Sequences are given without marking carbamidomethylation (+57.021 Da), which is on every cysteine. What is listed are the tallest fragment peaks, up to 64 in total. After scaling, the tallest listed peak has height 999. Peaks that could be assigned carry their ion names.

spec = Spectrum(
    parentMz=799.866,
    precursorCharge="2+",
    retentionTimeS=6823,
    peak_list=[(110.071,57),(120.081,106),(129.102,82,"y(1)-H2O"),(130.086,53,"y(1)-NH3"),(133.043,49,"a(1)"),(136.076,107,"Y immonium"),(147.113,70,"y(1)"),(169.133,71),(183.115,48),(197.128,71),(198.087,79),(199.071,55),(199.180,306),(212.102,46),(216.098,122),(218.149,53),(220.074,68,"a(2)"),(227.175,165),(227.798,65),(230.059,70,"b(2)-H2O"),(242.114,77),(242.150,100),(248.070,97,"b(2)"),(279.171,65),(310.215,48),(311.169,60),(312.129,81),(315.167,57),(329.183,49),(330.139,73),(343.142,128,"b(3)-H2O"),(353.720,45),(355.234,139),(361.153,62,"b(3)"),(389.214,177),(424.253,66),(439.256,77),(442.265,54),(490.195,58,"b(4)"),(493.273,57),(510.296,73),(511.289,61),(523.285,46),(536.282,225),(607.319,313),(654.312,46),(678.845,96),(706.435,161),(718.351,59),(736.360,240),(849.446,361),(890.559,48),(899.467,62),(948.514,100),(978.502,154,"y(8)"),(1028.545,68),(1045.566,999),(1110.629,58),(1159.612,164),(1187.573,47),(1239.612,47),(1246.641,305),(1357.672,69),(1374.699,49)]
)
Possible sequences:
- CSIEMPNISYAWK (0.90)
PTMs: only the fixed ones
Formula: C71H107N17O21S2
Share of listed intensity explained: 14%
From protein: Nucleolar RNA helicase 2 (Ddx21, Q9JIK5)
Taxon: Mus musculus
Order not shown by the fragments: C1-S2, P6-W12

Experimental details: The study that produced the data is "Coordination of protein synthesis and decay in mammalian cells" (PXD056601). organism=Mus musculus. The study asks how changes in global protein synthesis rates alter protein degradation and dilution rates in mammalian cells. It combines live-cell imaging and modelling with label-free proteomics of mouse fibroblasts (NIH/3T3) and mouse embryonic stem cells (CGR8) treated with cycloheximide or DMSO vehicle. Peptides were produced with trypsin as the protease. Mass spectrometer: Orbitrap Exploris 480. Fragmentation method: HCD.